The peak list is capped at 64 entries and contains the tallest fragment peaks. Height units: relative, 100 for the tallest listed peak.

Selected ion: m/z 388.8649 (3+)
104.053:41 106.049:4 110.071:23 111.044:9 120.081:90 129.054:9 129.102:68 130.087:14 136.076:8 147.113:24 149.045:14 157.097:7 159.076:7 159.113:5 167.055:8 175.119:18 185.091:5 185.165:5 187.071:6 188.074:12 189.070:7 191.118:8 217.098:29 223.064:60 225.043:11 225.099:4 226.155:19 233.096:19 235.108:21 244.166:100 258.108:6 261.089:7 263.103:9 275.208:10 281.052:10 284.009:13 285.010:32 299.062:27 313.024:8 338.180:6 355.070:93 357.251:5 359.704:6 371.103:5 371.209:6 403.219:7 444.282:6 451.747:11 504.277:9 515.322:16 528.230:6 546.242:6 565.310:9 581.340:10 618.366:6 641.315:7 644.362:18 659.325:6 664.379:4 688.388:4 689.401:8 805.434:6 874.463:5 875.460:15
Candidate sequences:
* FDPSHHSLPK, very high, 99%
Monoisotopic mass: 1163.5724 Da | Mass error: +0.4 ppm | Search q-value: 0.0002 | Taxon: Vibrio cholerae | Precursor neutral mass: 1163.573 Da | Residues whose order the peaks leave open: F1-D2
Fragment ions: 147.11 = y1; 244.17 = y2; 357.25 = y3; 444.28 = y4; 581.34 = y5; 359.70 = y6^2; 805.43 = y7; 403.22 = y7^2; 451.75 = y8^2; 263.10 = b2; 129.10 = y1-H2O; 130.09 = y1-NH3; 226.16 = y2-H2O; 235.11 = a2; 338.18 = int(HSL); 546.24 = int(PSHHS); 659.33 = int(PSHHSL); 110.07 = immonium H; 120.08 = immonium F

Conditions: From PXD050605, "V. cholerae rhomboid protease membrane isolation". In terms of species, the sample is from Vibrio cholerae O1 biovar El Tor str. N16961. Cells lysed by French Press, membranes pelleted by ultracentrifugation, SDS-PAGE gel cut into 10 bands, in-gel trypsin digestion, nanoLC-MS/MS on Orbitrap Fusion Lumos, data-dependent acquisition. Experimental condition: strain: N16961; material: membrane fraction; fraction: gel band 10. Proteolytic enzyme: trypsin. The mass spectrometer was Orbitrap Fusion Lumos.